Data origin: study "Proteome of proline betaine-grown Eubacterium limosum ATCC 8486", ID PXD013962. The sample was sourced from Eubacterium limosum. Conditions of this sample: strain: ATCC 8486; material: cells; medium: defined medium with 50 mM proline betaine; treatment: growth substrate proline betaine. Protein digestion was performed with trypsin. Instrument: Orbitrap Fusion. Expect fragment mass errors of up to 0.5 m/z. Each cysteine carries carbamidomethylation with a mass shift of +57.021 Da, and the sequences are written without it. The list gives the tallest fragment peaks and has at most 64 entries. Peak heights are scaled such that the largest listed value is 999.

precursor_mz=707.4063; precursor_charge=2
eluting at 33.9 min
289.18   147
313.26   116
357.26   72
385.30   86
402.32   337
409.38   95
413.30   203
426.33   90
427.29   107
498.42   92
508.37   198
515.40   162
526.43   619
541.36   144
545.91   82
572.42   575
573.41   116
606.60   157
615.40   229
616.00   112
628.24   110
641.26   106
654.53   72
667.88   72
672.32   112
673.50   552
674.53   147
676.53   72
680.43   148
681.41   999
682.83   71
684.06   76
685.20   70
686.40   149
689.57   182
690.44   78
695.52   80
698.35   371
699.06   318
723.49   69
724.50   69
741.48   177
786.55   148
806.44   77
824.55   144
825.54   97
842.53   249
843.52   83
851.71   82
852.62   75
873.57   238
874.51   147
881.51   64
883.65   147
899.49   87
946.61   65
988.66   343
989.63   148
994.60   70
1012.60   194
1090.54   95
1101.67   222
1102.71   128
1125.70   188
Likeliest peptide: LAQLDSLTGLLNR (99%)
Formula: C61H108N18O20
Monoisotopic mass: 1412.7987 Da
Error: -0.5 ppm
Explained intensity: 54%
Bonds covered: 10 of 12
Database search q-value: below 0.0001
Neutral mass: 1412.798 Da
Order not shown by the fragments: L1-A2, N12-R13
Assigned peaks: 289.18 (y2+) | 402.32 (y3+) | 515.40 (y4+) | 572.42 (y5+) | 673.50 (y6+) | 786.55 (y7+) | 873.57 (y8+) | 988.66 (y9+) | 1101.67 (y10+) | 615.40 (y11++) | 313.26 (b3+) | 426.33 (b4+) | 541.36 (b5+) | 741.48 (b7+) | 842.53 (b8+) | 899.49 (b9+) | 1012.60 (b10+) | 1125.70 (b11+) | 385.30 (y3-NH3+) | 409.38 (b4-NH3+) | 723.49 (b7-H2O+) | 724.50 (b7-NH3+) | 824.55 (b8-H2O+) | 881.51 (b9-H2O+) | 994.60 (b10-H2O+) | 698.35 (prec-H2O++) | 573.41 (y5+ 13C) | 674.53 (y6+ 13C) | 843.52 (b8+ 13C) | 874.51 (y8+ 13C) | 989.63 (y9+ 13C) | 1102.71 (y10+ 13C)